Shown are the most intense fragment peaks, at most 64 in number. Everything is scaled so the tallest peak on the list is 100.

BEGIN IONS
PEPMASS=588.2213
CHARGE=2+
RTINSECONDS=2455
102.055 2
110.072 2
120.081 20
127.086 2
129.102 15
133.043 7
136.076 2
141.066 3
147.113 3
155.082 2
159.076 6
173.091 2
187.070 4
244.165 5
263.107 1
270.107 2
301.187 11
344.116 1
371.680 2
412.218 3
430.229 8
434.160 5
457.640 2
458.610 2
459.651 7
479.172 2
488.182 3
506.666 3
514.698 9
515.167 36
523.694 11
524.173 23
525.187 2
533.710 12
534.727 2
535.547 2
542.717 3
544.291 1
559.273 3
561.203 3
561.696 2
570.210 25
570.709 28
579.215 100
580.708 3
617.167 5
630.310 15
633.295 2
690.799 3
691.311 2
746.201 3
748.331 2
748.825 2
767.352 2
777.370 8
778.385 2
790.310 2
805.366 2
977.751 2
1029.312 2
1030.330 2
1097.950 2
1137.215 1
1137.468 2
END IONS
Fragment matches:
147.11 y1 +K
244.17 y2 +P
301.19 y3 +G
430.23 y4 +E
559.27 y5 +E
630.31 y6 +A
777.37 y7 +F
617.17 b5
746.20 b6 +E
129.10 y1-H2O
412.22 y4-H2O
579.22 parent-H2O²⁺
127.09 internal-GP-CO
155.08 internal-GP
159.08 internal-EG-CO
187.07 internal-EG
102.06 imm E
120.08 imm F
133.04 imm C(cam)
Match: EAC(+57.02)FAEEGPK plus a calcium ion in place of two protons (+37.947 Da), site not determined 90%

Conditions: Sample organism: Macaca mulatta. CSF (50 µL) digested with LysC and trypsin by FASP, desalted on C18 STAGE tips. 1 µg peptides on EASY-nLC 1000, 50 cm C18 column, 270 min gradient, Q Exactive, top 10 fragmentation, label-free quantification. Recorded for this sample: material: cerebrospinal fluid. Proteolytic enzyme: trypsin. Setup: Q Exactive, HCD.